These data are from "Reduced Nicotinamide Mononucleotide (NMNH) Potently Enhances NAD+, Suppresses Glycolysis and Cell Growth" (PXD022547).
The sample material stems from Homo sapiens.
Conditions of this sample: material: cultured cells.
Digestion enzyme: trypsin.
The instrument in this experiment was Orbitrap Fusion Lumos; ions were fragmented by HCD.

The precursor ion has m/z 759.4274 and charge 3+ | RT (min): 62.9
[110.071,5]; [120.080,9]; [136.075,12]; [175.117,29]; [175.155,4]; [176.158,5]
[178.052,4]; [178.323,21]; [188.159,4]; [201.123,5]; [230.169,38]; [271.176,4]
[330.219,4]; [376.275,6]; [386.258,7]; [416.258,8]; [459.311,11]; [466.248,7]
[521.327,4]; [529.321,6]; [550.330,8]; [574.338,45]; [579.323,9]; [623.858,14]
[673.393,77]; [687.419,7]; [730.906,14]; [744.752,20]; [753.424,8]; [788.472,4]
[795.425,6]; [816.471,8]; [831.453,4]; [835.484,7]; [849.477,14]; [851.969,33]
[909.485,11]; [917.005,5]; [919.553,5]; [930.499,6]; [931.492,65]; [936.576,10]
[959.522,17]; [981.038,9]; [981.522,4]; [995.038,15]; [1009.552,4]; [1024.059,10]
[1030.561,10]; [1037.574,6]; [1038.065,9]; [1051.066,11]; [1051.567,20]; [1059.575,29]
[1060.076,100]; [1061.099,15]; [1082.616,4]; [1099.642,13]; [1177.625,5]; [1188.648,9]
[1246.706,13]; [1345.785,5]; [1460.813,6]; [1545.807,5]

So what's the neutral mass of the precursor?
2275.260 Da, where the mass equals 3 times (m/z − 1.00728).

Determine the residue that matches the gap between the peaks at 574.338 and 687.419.
For a gap of 113.081, the match is leucine or isoleucine (L/I), with residue mass 113.084.

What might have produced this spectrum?
1. TK(+229.16)DIEDVFYK(+229.16)YGAIR	very high

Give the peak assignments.
y9(2+) at 673.393 | b6 at 931.492 | b3 at 574.338 | intact tag at 230.169 | y12(2+) at 851.969 | y1 at 175.117 | b14(2+) at 1051.567 | b12(2+) at 959.522 | b13(2+) at 995.038 | b10(2+) at 849.477 | y10(2+) at 730.906 | y8(2+) at 623.858 | y7 at 1099.642 | y8 at 1246.706 | imm(Y) at 136.075 | y13(2+) at 909.485 | b2 at 459.311 | y6 at 936.576 | b7 at 1030.561 | imm(F) at 120.080 | y5 at 579.323 | b5 at 816.471 | y7(2+) at 550.330 | y4 at 416.258 | precursor-H2O(3+) at 753.424 | b6(2+) at 466.248 | b4 at 687.419 | y10 at 1460.813 | y11(2+) at 795.425 | b8 at 1177.625 | y9 at 1345.785 | y6-NH3 at 919.553 | int. FYK(+229.16)Y at 831.453 | y7-NH3 at 1082.616 | int. YK(+229.16) at 521.327 | a5 at 788.472 | y2-NH3 at 271.176

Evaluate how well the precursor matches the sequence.
The mass error is -0.6 ppm, as the calculated m/z is 759.4279.

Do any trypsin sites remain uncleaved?
The enzyme failed to cut after K2 and K10, giving a count of 2.

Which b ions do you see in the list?
b2, b3, b4, b5, b6, b7, b8, b10, b12, b13 and b14.

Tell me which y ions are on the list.
y1, y4, y5, y6, y7, y8, y9, y10, y11, y12 and y13.